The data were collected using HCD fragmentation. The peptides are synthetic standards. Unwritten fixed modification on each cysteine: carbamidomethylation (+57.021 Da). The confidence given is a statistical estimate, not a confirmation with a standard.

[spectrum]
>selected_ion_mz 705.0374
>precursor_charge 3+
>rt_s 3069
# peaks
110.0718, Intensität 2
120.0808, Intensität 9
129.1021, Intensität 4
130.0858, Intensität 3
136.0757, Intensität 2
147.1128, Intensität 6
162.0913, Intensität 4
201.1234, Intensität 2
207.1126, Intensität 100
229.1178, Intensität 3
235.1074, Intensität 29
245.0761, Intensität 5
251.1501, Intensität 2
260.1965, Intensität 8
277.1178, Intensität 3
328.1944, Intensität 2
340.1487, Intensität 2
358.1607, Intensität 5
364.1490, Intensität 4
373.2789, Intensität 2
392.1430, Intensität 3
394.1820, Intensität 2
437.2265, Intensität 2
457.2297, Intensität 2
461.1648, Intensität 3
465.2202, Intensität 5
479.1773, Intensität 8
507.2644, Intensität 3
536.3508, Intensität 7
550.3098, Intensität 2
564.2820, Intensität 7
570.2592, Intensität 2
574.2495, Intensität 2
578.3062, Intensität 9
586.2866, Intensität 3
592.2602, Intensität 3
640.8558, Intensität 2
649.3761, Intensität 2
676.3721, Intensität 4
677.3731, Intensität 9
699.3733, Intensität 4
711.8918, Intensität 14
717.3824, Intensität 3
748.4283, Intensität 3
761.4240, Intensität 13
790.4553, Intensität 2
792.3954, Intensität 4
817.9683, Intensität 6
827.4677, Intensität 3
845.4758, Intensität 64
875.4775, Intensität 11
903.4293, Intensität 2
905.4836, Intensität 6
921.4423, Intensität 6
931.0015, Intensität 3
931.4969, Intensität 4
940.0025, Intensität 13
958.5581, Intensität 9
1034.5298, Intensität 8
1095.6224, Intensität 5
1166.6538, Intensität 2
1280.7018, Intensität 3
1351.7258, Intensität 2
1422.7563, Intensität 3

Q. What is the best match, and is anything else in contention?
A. SFEDLVAANAHIPPDYLLK (very high)

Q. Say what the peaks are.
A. 110.07 [immonium H] | 120.08 [immonium F] | 129.10 [y1-H2O] | 130.09 [y1-NH3] | 136.08 [immonium Y] | 147.11 [y1] | 201.12 [internal-DL-CO] | 207.11 [a2] | 229.12 [internal-DL] | 235.11 [b2] | 245.08 [internal-ED] | 251.15 [internal-HI] | 260.20 [y2] | 277.12 [internal-FE] | 340.15 [internal-EDL-H2O] | 358.16 [internal-EDL] | 364.15 [b3] | 373.28 [y3] | 392.14 [internal-FED] | 394.18 [internal-ANAH] | 457.23 [internal-EDLV] | 461.16 [b4-H2O] | 479.18 [b4] | 536.35 [y4] | 574.25 [b5-H2O] | 586.29 [internal-PPDYL] | 592.26 [b5] | 640.86 [y11 2+] | 676.37 [y12 2+] | 699.37 [internal-PPDYLL] | 711.89 [y13 2+] | 748.43 [y6] | 761.42 [y14 2+] | 817.97 [y15 2+] | 827.47 [y7-H2O] | 845.48 [y7] | 875.48 [y16 2+] | 931.00 [y17-H2O 2+] | 931.50 [y17-NH3 2+] | 940.00 [y17 2+] | 958.56 [y8] | 1095.62 [y9] | 1166.65 [y10] | 1280.70 [y11] | 1351.73 [y12] | 1422.76 [y13]

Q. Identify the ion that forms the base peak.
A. The peak at m/z 207.1126 is assigned to a2, which represents the first 2 residues (SF), charge 1+, minus CO.

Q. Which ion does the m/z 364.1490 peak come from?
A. It is b3 at m/z 364.1490: the first 3 residues (SFE), charge 1+.

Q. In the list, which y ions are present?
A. y1, y2, y3, y4, y6, y7, y8, y9, y10, y11, y12, y13, y14, y15, y16 and y17.